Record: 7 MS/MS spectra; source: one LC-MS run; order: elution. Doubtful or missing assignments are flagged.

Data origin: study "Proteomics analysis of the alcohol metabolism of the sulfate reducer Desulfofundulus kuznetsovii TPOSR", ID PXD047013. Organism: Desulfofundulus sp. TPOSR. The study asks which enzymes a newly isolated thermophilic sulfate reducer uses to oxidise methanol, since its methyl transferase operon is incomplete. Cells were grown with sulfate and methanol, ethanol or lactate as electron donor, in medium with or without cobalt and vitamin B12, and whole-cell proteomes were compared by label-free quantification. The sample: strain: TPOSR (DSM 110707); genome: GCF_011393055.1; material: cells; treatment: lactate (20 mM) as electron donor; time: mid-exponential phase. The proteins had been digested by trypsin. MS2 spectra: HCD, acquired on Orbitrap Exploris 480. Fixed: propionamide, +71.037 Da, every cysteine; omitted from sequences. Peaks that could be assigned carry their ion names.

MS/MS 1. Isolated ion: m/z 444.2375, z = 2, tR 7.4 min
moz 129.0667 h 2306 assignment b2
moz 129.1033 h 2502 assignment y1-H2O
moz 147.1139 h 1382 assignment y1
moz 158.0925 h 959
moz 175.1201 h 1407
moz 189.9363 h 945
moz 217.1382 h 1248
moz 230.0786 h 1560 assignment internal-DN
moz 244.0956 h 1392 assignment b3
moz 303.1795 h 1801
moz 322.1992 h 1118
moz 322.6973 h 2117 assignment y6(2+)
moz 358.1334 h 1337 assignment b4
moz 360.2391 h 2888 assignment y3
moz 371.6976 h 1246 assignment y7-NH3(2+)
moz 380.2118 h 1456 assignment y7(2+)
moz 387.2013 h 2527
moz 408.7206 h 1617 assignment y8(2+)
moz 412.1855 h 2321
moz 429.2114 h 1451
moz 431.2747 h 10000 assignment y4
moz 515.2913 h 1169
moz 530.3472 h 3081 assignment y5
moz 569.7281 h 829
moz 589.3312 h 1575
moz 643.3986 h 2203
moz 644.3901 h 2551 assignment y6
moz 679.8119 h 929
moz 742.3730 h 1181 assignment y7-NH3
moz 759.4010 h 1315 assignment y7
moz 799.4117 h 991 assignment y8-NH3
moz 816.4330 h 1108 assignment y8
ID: AGDNVAGRK
Match probability: 0.90
Runners-up: none
Monoisotopic mass: 886.4621 Da
Error: -1.8 ppm

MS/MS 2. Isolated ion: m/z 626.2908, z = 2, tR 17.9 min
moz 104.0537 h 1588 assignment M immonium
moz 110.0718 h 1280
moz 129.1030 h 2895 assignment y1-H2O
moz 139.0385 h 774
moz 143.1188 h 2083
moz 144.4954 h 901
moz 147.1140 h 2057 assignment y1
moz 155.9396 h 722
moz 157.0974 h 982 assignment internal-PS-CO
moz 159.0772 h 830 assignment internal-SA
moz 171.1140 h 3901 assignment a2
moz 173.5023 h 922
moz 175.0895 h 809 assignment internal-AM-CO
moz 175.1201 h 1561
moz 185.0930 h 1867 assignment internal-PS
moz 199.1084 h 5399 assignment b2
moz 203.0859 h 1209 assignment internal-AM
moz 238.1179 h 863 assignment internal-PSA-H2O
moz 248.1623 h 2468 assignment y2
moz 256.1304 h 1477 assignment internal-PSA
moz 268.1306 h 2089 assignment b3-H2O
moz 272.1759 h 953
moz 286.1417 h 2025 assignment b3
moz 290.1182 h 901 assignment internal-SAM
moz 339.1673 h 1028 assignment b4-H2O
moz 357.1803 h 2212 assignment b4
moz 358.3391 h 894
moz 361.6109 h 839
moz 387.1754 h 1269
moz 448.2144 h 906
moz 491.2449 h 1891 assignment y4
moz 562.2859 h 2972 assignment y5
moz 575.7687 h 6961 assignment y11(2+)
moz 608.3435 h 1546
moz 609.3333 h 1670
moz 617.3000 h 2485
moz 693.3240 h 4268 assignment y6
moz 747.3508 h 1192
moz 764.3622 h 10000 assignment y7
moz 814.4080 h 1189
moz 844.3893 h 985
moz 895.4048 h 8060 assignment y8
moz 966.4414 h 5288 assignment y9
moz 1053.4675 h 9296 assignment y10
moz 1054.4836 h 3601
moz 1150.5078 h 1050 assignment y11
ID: TPSAMAMANETK
Match probability: 0.99
Runners-up: none
Monoisotopic mass: 1250.5635 Da
Error: +2.8 ppm

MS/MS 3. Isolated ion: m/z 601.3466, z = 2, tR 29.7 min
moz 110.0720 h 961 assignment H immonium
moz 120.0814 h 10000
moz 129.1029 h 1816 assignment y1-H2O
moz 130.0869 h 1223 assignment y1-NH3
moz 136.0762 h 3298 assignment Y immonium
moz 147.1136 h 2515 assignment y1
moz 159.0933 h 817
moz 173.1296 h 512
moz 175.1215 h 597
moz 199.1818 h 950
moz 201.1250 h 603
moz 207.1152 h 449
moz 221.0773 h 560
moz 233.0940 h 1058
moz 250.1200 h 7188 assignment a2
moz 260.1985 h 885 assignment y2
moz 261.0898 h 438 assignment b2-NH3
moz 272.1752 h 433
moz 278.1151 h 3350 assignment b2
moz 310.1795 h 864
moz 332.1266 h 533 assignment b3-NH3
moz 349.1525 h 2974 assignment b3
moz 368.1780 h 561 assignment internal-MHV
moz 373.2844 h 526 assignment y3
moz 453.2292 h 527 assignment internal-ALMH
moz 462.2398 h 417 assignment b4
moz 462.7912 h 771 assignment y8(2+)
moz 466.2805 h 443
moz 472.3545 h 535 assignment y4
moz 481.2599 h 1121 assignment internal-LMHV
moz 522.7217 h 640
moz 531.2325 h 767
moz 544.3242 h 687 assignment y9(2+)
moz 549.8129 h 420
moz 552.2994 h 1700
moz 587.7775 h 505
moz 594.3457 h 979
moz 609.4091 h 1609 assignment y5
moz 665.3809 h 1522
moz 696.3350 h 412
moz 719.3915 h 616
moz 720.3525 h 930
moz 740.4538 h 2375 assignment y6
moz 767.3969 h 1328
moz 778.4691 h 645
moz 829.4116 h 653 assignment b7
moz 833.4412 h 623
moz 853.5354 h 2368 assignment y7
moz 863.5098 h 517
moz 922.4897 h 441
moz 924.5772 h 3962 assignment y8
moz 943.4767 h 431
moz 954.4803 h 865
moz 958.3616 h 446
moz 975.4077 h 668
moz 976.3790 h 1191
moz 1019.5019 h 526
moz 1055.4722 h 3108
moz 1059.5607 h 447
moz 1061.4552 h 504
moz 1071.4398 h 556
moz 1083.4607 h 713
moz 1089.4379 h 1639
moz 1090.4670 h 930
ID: NYALMHVILK
Match probability: 0.99
Runners-up: none
Monoisotopic mass: 1200.6689 Da
Error: +8.1 ppm

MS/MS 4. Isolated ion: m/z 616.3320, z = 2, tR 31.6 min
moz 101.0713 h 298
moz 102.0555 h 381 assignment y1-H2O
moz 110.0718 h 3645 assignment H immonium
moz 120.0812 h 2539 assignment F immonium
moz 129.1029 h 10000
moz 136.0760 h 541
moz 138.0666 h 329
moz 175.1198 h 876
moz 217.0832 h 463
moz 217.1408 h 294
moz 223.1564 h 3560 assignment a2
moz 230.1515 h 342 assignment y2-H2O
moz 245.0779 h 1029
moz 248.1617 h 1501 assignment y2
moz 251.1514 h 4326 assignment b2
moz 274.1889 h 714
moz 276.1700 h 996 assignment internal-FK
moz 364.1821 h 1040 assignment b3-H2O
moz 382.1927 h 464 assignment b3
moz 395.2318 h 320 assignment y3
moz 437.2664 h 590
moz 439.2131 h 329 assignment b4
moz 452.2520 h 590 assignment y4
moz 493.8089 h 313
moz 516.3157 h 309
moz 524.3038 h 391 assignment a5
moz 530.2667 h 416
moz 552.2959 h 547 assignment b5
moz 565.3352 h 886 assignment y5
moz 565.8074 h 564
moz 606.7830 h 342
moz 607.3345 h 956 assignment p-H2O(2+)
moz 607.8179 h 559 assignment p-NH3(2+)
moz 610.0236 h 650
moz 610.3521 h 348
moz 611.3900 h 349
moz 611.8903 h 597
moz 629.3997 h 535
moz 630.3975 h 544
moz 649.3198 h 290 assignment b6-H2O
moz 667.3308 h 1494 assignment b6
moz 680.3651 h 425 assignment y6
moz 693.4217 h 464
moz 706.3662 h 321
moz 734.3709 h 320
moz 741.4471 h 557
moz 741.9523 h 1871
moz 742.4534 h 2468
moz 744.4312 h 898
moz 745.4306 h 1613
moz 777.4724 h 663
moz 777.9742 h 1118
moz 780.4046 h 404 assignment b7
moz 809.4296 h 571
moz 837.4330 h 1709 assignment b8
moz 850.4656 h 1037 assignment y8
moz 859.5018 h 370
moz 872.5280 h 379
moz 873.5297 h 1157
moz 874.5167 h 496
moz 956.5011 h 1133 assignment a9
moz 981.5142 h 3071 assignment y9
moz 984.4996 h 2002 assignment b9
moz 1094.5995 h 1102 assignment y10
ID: HLMGIDLGFKT
Match probability: 0.99
Runners-up: none
Monoisotopic mass: 1230.6431 Da
Error: +5.2 ppm

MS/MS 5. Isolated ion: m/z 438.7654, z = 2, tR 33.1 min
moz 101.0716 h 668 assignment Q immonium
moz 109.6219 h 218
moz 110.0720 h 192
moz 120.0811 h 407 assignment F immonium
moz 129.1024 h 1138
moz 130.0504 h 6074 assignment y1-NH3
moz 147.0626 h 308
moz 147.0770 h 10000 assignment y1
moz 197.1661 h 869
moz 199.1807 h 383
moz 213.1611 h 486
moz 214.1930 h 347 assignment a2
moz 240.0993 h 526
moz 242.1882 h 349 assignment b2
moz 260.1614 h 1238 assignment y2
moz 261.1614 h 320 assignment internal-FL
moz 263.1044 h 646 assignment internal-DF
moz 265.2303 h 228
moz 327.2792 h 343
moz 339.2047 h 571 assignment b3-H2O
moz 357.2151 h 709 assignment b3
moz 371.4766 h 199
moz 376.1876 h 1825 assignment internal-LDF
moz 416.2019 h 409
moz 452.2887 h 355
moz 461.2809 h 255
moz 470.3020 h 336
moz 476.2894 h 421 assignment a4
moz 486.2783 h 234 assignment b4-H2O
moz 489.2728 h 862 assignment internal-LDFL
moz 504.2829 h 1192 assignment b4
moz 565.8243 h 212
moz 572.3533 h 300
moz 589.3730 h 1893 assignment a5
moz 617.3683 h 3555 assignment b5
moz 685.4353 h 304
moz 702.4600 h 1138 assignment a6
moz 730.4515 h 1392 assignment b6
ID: KLDFLIQ
Match probability: 0.90
Runners-up: KLDFLLQ (confidence 0.05)
The I/L forms fit the peaks equally well.
Monoisotopic mass: 875.5117 Da
Error: +5.2 ppm

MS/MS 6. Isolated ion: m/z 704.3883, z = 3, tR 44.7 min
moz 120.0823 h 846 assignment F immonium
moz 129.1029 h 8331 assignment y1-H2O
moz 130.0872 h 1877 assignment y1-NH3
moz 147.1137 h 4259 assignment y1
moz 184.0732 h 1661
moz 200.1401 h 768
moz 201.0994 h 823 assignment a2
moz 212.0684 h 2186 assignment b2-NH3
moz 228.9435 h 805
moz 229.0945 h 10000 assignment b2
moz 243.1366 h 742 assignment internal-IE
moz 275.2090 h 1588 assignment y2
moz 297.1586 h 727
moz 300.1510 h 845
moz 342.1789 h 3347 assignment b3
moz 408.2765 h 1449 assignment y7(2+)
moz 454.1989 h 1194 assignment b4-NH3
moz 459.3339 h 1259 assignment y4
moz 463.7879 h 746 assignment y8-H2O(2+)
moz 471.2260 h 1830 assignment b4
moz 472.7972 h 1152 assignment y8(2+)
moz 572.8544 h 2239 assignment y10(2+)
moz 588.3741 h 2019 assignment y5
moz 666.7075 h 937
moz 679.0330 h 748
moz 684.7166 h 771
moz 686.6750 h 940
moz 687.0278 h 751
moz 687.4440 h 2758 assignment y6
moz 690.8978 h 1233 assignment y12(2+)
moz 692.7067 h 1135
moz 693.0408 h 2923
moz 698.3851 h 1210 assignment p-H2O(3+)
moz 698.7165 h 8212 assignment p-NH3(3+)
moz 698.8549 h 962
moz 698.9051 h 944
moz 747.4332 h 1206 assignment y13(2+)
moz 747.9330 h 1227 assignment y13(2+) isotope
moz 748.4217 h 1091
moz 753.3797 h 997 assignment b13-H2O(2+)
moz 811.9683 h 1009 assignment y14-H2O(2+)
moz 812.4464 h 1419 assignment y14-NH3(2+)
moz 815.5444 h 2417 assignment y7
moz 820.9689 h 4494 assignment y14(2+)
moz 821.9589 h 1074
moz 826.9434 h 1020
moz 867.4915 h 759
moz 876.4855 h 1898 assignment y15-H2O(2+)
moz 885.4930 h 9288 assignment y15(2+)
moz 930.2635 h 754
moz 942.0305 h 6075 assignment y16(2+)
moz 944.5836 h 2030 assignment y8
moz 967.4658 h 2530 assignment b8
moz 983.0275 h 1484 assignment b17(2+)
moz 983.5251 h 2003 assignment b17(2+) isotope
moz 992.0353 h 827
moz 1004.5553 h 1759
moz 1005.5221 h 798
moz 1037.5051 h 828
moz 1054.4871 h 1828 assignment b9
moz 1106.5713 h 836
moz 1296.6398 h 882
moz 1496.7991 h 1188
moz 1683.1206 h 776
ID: NNIEFIVDSLEKVEALKK with a sodium ion in place of a proton (+21.982 Da); the site is not settled
Match probability: 0.90
Runners-up: none

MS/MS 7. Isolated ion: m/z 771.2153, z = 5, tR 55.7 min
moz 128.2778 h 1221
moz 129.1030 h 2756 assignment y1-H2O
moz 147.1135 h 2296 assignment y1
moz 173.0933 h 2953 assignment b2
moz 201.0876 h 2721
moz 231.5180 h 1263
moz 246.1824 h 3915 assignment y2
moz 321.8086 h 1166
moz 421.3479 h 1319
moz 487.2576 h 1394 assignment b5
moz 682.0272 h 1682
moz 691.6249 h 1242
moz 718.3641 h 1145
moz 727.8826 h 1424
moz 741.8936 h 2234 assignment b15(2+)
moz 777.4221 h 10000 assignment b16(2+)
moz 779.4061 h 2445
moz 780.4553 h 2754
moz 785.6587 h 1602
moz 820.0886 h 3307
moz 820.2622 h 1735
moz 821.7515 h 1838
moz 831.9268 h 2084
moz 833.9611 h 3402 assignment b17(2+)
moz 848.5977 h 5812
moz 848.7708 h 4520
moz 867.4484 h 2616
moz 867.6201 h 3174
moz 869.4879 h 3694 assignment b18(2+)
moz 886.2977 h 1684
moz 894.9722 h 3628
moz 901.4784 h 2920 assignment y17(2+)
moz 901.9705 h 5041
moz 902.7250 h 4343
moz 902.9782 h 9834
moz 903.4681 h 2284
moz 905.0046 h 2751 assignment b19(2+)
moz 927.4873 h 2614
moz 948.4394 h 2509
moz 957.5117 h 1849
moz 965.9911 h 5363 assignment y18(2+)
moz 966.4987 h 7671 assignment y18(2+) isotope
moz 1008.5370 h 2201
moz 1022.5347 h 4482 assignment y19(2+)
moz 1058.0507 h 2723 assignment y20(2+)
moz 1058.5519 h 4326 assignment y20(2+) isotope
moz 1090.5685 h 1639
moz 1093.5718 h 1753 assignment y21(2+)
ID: TADKAVILGGDRADVALAALETSTSVLILTGGLYPDVK plus a calcium ion in place of two protons (+37.947 Da), site not determined
Match probability: 0.40
Runners-up: none